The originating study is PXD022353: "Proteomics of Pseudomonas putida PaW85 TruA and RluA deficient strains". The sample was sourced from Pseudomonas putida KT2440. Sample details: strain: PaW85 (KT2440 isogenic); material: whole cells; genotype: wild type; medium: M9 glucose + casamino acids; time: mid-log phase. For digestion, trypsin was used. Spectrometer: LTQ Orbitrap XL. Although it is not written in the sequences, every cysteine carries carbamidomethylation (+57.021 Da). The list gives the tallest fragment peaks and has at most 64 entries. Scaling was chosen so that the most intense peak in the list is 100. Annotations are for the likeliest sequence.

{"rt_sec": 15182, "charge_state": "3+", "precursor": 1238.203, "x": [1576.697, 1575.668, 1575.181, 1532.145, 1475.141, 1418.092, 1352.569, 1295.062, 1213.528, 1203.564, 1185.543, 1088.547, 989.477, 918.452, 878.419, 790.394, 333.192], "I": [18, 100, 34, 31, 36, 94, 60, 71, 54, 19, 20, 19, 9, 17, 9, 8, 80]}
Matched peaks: 1575.668 b14-NH3 | 1418.092 y24++ | 333.192 y2 | 1295.062 y22++ | 1352.569 y23++ | 1213.528 y21++ | 1575.181 y27++ | 1185.543 y10-H2O | 1088.547 y9 | 1203.564 y10 | 918.452 y7 | 878.419 b8 | 989.477 y8 | 790.394 y6
Leading candidate: LSESFSNLMDYGFTADMEENLDDVAQGERDWK
Match confidence: strong
Next best: none
Modified residues: none
Formula: C159H234N40O59S2
Theoretical neutral mass: 3711.5981 Da
Intensity explained: 87%
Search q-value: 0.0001
Neutral mass: 3711.587 Da